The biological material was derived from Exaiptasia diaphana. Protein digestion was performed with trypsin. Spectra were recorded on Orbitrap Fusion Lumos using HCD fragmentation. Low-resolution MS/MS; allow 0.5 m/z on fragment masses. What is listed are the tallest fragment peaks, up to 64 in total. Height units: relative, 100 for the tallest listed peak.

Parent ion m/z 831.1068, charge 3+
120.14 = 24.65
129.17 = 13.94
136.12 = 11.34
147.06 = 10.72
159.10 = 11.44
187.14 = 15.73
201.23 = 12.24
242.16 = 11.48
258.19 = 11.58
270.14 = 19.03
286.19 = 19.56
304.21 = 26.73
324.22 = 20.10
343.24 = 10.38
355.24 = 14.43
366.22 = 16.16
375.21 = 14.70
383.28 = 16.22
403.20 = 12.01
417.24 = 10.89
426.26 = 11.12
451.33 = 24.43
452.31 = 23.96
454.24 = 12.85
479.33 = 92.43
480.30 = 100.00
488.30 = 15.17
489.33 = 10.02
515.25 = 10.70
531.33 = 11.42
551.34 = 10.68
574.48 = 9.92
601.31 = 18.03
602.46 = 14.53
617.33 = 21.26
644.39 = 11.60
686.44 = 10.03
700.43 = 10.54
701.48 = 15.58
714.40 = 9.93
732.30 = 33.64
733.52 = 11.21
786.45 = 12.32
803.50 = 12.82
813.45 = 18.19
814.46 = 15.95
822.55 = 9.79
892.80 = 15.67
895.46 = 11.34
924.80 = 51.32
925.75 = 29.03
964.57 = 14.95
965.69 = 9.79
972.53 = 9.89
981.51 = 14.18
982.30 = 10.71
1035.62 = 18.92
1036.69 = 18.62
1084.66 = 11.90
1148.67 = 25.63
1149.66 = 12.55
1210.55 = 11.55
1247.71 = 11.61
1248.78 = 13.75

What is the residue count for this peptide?
The peptide is 23 residues long.

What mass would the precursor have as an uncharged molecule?
Result 2490.299 Da; calc: (m/z − 1.00728) × 3.

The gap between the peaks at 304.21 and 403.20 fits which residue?
gap=98.99; residue=valine (V); residue mass=99.07

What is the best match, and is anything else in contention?
TSDVQLPDGIAFVIANSLVEM(+15.99)KK
Certainty: 0.99

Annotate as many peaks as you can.
y17^2 = 924.80, b3 = 304.21, y10 = 1148.67, imm(F) = 120.14, b3-18 = 286.19, y9 = 1035.62, y8 = 964.57, y18^2 = 981.51, y1-18 = 129.17, y10 13C = 1149.66, b4 = 403.20, y11 = 1247.71, b6 = 644.39, y2-17 = 258.19, b5 = 531.33, b9-18 = 895.46, y1 = 147.06, y4 = 551.34, y8 13C = 965.69

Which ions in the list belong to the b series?
b3, b4, b5 and b6.

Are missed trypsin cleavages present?
1 found, after K22.

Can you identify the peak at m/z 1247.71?
Assignment for m/z 1247.71: y11, i.e. the last 11 residues (VIANSLVEMKK), charge 1+.

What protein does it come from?
Galactokinase (A0A913X628), residues 236 to 258.